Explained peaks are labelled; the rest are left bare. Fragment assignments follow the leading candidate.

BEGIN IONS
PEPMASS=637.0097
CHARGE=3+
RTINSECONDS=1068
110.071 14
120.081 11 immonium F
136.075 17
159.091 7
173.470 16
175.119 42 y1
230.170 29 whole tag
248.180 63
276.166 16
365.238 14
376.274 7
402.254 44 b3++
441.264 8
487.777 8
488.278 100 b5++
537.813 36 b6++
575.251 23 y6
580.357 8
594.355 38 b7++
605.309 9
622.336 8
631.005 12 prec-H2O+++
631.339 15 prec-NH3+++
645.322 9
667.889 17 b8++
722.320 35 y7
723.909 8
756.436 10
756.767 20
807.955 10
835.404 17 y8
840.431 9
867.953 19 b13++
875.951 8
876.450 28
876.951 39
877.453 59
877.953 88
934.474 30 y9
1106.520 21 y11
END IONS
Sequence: [+229.1629]-TK[+229.1629]DGDVLFGGGNDR (0.90)
Formula: C76[13C]8H135N21[15N]2O27
Monoisotopic mass: 1908.0107 Da
Mass error: -1.8 ppm
Cleavages seen: 6 of 13
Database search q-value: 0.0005
Protein: PHD-type domain-containing protein (CTHT_0034950, G0S6H6)
Position in protein: 285-298

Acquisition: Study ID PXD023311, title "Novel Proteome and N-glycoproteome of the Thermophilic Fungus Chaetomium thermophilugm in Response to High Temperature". Sample origin: Thermochaetoides thermophila. Experimental condition: strain: CGMCC 3.17990; material: mycelium; medium: CCM medium; time: 3 days growth; temperature: 30, 50 and 55 °C mixed in one TMT set; fraction: 16. Enzyme: trypsin. Acquisition: HCD on Q Exactive Plus.